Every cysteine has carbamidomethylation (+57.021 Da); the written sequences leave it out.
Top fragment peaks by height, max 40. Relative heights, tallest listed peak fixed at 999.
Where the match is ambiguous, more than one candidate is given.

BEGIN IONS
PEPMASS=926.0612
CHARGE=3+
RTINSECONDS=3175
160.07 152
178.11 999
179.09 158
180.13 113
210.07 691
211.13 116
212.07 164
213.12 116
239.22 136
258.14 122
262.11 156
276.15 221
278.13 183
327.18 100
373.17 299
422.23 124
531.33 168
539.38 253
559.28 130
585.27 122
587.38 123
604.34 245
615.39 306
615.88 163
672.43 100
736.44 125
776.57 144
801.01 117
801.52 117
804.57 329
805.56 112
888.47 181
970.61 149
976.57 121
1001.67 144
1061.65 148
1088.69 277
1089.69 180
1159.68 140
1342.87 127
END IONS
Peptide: VRPAN(+0.98)HGAPCPALEEEAPCDPDNCV [fairly confident]
Molecular formula: C113H174N34O42S3
Calculated mass: 2775.1687 Da
Neutral mass: 2775.162 Da
Peak assignments: {"b8": 804.57, "b12(2+)": 615.39, "b5": 539.38, "y5": 604.34, "y2": 278.13, "b10(2+)": 531.33, "b10": 1061.65, "a8": 776.57, "b2-17": 239.22, "b13": 1342.87, "b14(2+)": 736.44, "y5-17": 587.38, "y8": 976.57, "b15(2+)": 801.01, "b8+i": 805.56}

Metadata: The protein sample was treated with trypsin for digestion. Fragmentation: HCD. Expect fragment mass errors of up to 0.5 m/z.